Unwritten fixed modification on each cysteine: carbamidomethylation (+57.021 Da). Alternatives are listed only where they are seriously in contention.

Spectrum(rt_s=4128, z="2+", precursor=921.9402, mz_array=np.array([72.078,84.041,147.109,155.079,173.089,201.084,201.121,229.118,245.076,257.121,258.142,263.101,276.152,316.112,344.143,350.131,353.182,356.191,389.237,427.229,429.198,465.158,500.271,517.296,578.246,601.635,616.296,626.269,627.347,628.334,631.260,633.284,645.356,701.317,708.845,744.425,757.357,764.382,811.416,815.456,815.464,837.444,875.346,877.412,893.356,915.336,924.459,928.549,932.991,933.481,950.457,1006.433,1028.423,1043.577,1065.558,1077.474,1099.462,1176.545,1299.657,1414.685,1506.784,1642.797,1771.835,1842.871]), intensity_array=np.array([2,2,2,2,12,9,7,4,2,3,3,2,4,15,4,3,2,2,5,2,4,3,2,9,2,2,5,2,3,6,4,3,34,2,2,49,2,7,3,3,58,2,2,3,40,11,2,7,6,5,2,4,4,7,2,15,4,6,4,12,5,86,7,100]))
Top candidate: none found
Precursor neutral mass: 1841.866 Da

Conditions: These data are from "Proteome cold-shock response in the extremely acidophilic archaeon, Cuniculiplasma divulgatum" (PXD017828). organism=Cuniculiplasma divulgatum. Experimental condition: strain: S5 (JCM 30642T); material: cells; medium: modified DSMZ medium 88. The enzyme used for digestion was trypsin.